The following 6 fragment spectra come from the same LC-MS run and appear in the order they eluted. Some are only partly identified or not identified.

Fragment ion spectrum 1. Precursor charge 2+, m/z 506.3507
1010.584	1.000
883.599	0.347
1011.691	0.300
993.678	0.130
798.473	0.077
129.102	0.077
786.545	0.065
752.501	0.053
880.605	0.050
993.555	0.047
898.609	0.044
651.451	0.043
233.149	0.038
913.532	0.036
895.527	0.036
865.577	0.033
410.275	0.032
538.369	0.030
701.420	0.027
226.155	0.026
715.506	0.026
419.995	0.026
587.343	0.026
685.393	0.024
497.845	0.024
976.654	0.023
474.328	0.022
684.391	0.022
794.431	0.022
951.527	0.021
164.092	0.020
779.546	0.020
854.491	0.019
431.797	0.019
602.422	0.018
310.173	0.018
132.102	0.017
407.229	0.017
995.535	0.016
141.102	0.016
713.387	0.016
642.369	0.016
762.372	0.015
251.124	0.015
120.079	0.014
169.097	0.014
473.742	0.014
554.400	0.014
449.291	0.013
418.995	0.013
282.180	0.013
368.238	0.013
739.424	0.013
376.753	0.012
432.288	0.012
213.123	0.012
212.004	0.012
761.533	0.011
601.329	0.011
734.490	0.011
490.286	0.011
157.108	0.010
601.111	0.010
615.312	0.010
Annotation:
m/z 132.102: y1
m/z 233.149: y2
m/z 474.328: y4
m/z 602.422: y5
m/z 715.506: y6
m/z 786.545: y7
m/z 883.599: y8
m/z 226.155: b2
m/z 410.275: b4
m/z 538.369: b5
m/z 779.546: b7
m/z 880.605: b8
m/z 865.577: y8-H2O
m/z 761.533: b7-H2O
m/z 431.797: b8-H2O++
m/z 432.288: b8-NH3++
m/z 1011.691: precursor
m/z 282.180: int(PAL)
m/z 651.451: int(PALKKL)
Top hit: KPALKKLTL [confident]
Error: +1.6 ppm
Share of listed intensity explained: 35%
Bond coverage: 7 of 8
Precursor neutral mass: 1010.687 Da
Order not shown by the fragments: K6-L7

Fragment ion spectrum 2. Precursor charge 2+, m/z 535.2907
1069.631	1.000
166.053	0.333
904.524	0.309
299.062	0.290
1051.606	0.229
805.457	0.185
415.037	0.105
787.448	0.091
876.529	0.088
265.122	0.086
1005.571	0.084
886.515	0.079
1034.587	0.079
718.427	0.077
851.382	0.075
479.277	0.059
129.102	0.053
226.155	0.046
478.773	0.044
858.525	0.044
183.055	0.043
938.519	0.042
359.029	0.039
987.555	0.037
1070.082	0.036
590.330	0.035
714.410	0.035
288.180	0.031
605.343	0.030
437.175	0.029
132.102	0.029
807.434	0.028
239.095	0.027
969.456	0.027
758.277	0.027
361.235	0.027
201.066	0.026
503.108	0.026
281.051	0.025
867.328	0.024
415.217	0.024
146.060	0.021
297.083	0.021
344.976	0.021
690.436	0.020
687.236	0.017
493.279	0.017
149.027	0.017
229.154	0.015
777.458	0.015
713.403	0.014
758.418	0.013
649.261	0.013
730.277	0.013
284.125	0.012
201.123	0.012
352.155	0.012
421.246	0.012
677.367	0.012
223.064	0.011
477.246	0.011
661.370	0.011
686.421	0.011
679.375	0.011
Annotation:
m/z 166.053: y1
m/z 265.122: y2
m/z 352.155: y3
m/z 226.155: b2
m/z 605.343: b6
m/z 718.427: b7
m/z 805.457: b8
m/z 904.524: b9
m/z 201.123: y2-CH4SO
m/z 787.448: b8-H2O
m/z 886.515: b9-H2O
m/z 777.458: a8
m/z 876.529: a9
m/z 477.246: int(PGPPQ)
m/z 590.330: int(PGPPQL)
Top hit: KPGPPQLSVM(ox) [confident]
Error: +2.9 ppm
Share of listed intensity explained: 33%
Bond coverage: 5 of 9
Precursor neutral mass: 1068.567 Da
Order not shown by the fragments: K1-P2, G3-Q6

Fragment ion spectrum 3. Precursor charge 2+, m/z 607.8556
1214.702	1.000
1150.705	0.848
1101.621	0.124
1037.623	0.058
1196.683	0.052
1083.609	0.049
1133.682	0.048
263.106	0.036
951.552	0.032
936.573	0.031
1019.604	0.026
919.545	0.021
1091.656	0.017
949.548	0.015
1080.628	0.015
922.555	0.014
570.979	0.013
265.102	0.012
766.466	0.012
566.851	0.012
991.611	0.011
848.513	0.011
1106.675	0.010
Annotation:
m/z 936.573: b9
m/z 1083.609: b10
m/z 848.513: b8-NH3
m/z 919.545: b9-NH3
m/z 1019.604: b10-CH4SO
m/z 1214.702: precursor
Top hit: RPRIAGITAM(ox)L [possible]
Precursor neutral mass: 1213.697 Da

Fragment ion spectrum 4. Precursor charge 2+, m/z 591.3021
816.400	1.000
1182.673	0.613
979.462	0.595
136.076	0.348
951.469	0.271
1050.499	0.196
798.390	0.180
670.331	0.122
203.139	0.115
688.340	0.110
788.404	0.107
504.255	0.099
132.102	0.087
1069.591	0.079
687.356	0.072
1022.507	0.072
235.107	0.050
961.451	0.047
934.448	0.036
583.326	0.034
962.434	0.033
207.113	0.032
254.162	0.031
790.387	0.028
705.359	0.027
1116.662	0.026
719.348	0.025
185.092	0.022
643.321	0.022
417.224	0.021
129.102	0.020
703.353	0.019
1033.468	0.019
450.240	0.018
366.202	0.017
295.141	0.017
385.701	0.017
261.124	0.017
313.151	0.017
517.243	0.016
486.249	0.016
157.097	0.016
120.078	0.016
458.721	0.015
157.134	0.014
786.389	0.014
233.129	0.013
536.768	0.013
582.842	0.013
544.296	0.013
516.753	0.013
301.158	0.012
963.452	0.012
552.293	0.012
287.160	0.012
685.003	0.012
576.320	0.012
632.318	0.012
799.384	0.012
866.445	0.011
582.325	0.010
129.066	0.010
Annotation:
m/z 132.102: y1
m/z 203.139: y2
m/z 366.202: y3
m/z 254.162: b2
m/z 417.224: b3
m/z 504.255: b4
m/z 301.158: b5++
m/z 688.340: b6
m/z 816.400: b7
m/z 979.462: b8
m/z 1050.499: b9
m/z 486.249: b4-H2O
m/z 670.331: b6-H2O
m/z 798.390: b7-H2O
m/z 961.451: b8-H2O
m/z 962.434: b8-NH3
m/z 1033.468: b9-NH3
m/z 516.753: b9-H2O++
m/z 517.243: b9-NH3++
m/z 788.404: a7
m/z 951.469: a8
m/z 1022.507: a9
m/z 157.097: int(SP-CO)
m/z 185.092: int(SP)
m/z 207.113: int(YA-CO)
m/z 233.129: int(PY-CO)
m/z 235.107: int(YA)
m/z 261.124: int(PY)
m/z 295.141: int(PSQ-H2O)
m/z 313.151: int(PSQ)
m/z 136.076: immonium Y
Top hit: RPYSPSQYAL [confident]
Error: +1.7 ppm
Share of listed intensity explained: 75%
Bond coverage: 8 of 9
Precursor neutral mass: 1180.590 Da
Order not shown by the fragments: R1-P2

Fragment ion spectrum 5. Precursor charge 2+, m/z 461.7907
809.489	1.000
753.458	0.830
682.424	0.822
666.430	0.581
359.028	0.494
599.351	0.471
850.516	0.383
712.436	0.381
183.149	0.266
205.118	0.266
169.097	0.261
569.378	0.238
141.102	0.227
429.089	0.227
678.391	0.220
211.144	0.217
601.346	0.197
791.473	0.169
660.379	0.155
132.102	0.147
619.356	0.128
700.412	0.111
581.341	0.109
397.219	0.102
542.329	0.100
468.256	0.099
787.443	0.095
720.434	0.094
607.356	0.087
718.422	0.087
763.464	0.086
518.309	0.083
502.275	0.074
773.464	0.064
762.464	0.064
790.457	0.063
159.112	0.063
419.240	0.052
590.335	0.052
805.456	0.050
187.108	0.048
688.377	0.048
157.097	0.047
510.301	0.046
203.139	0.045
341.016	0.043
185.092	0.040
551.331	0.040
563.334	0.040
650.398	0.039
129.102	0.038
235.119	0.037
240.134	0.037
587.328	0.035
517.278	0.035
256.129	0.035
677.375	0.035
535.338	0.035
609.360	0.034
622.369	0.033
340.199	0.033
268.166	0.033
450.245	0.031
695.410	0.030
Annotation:
m/z 132.102: y1
m/z 203.139: y2
m/z 542.329: y5
m/z 599.351: y6
m/z 712.436: y7
m/z 809.489: y8
m/z 211.144: b2
m/z 720.434: b7
m/z 791.473: b8
m/z 695.410: y7-NH3
m/z 773.464: b8-H2O
m/z 183.149: a2
m/z 268.166: int(PLG)
m/z 340.199: int(PNK)
m/z 397.219: int(GPNK)
m/z 607.356: int(PLGPNK)
Top hit: LPLGPNKAL [confident]
Error: +2.3 ppm
Share of listed intensity explained: 32%
Bond coverage: 6 of 8
Precursor neutral mass: 921.567 Da
Order not shown by the fragments: P5-K7

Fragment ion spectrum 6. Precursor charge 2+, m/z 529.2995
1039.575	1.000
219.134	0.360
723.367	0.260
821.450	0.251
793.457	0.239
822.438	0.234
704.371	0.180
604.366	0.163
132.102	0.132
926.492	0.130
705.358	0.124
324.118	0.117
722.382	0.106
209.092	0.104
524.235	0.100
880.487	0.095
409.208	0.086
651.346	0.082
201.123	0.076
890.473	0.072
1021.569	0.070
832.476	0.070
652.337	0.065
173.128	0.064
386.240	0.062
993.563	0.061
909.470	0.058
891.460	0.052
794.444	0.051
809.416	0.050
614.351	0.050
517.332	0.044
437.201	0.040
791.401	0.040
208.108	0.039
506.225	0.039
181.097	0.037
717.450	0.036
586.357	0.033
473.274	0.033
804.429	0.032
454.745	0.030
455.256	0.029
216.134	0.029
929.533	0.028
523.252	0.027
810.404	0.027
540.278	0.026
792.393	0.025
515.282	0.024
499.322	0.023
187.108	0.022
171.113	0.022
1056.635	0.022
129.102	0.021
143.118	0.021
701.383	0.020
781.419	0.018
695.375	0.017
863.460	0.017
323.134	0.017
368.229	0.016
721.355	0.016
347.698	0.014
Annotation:
m/z 132.102: y1
m/z 219.134: y2
m/z 517.332: y5
m/z 604.366: y6
m/z 717.450: y7
m/z 832.476: y8
m/z 929.533: y9
m/z 926.492: b9
m/z 201.123: y2-H2O
m/z 499.322: y5-H2O
m/z 586.357: y6-H2O
m/z 208.108: b2-H2O
m/z 209.092: b2-NH3
m/z 323.134: b3-H2O
m/z 324.118: b3-NH3
m/z 437.201: b4-NH3
m/z 523.252: b5-H2O
m/z 524.235: b5-NH3
m/z 651.346: b6-H2O
m/z 722.382: b7-H2O
m/z 723.367: b7-NH3
m/z 821.450: b8-H2O
m/z 822.438: b8-NH3
m/z 909.470: b9-NH3
m/z 454.745: b9-H2O++
m/z 143.118: int(AV-CO)
m/z 171.113: int(AV)
m/z 187.108: int(VS)
m/z 216.134: int(SK)
m/z 386.240: int(SKAV)
Top hit: QPDLSKAVSL [confident]
Error: +2.8 ppm
Share of listed intensity explained: 50%
Bond coverage: 7 of 9
Precursor neutral mass: 1056.584 Da
Order not shown by the fragments: K6-V8

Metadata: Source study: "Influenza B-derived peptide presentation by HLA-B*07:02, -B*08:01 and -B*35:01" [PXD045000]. Sample origin: Homo sapiens. These are peptides measured without any protease digest. Acquired on Q Exactive.